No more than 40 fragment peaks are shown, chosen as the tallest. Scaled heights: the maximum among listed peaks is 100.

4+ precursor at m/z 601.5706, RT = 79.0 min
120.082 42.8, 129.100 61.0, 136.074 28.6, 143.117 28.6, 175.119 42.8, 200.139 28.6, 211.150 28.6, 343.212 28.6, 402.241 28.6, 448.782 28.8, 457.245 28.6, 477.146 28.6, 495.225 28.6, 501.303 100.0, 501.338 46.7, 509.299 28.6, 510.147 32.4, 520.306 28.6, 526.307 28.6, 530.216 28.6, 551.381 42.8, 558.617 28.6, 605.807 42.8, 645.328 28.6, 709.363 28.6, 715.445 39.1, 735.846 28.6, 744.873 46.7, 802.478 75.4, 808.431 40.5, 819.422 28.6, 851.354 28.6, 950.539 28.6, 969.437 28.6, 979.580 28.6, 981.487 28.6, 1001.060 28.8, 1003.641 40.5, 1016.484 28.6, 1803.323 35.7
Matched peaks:
- 175.119: y(1)
- 402.241: y(3)
- 551.381: b(5)
- 605.807: y(11) 2+
- 709.363: b(13) 2+
- 715.445: y(6)
- 744.873: b(14) 2+
- 802.478: y(7)
- 979.580: b(9)
Possible sequences:
#1 KPLVIIAEDVDGEALSTLVLNR, carrying a potassium ion in place of a proton (+37.956 Da) at an undetermined site	very low
#2 KPLVILAEDVDGEALSTLVLNR plus a potassium ion in place of a proton (+37.956 Da), site not determined	very low
I/L variants: identical fragment masses.

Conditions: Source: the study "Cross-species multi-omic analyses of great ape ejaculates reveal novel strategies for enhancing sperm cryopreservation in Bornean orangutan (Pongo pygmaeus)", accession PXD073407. The study's record names Pan troglodytes and Pongo pygmaeus. Sample conditions: material: sperm cells. The peptides come from proteins digested with trypsin. MS instrument: Orbitrap Fusion.